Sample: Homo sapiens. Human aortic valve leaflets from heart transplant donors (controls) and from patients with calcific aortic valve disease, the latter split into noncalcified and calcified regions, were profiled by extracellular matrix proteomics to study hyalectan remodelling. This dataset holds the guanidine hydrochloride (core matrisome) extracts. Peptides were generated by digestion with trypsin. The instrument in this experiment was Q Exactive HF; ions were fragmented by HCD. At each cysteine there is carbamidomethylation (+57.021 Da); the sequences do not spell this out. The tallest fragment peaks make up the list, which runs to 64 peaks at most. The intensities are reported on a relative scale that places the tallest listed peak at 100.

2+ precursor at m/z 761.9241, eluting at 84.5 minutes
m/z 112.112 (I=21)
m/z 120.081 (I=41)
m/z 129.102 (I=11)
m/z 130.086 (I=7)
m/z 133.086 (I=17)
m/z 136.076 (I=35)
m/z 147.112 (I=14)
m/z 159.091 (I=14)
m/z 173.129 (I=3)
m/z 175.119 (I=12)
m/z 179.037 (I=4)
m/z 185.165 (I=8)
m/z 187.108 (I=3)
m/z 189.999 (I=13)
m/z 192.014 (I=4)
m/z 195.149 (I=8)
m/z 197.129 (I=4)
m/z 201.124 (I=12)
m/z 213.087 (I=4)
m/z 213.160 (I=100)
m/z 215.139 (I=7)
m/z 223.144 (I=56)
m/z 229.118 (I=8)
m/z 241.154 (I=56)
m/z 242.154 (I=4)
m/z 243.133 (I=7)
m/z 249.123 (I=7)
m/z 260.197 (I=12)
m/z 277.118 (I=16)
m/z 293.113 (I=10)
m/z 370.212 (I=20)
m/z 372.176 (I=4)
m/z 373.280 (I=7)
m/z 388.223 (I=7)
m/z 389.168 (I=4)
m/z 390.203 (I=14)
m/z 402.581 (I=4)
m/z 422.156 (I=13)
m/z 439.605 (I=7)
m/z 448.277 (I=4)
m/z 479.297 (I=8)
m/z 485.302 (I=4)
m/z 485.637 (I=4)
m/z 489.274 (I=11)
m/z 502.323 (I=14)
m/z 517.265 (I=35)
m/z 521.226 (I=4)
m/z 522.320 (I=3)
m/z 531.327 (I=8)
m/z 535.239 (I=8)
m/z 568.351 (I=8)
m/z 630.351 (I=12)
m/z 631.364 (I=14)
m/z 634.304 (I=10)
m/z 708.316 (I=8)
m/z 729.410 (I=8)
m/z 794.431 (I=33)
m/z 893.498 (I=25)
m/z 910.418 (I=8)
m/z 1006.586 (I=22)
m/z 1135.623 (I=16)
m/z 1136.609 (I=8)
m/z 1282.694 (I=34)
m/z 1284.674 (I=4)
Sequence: (+26.02)-ITFELVYEELLK [good, 90%]
Modifications: an acetaldehyde adduct on the N-terminus
Theoretical neutral mass: 1521.8330 Da
Mass error: +0.4 ppm
Explained intensity: 78%
Bonds covered: 10 of 11
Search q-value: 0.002
From protein: Inter-alpha-trypsin inhibitor heavy chain H4 (ITIH4, Q14624)
Location: 140-151
Stretches of unproven order: I1-T2
Peaks accounted for:
- 112.11: a1
- 120.08: imm(F)
- 129.10: y1-H2O
- 130.09: y1-NH3
- 136.08: imm(Y)
- 147.11: y1
- 213.16: a2
- 215.14: int EL-CO
- 223.14: b2-H2O
- 241.15: b2
- 243.13: int EL
- 249.12: int TF
- 260.20: y2
- 277.12: int FE
- 293.11: int YE
- 370.21: b3-H2O
- 372.18: int EEL
- 373.28: y3
- 388.22: b3
- 390.20: int FEL
- 422.16: int YEE
- 485.30: y4-NH3
- 489.27: a4
- 502.32: y4
- 517.27: b4
- 521.23: int VYEE
- 535.24: int YEEL
- 630.35: b5
- 631.36: y5
- 729.41: b6
- 794.43: y6
- 893.50: y7
- 1006.59: y8
- 1135.62: y9
- 1282.69: y10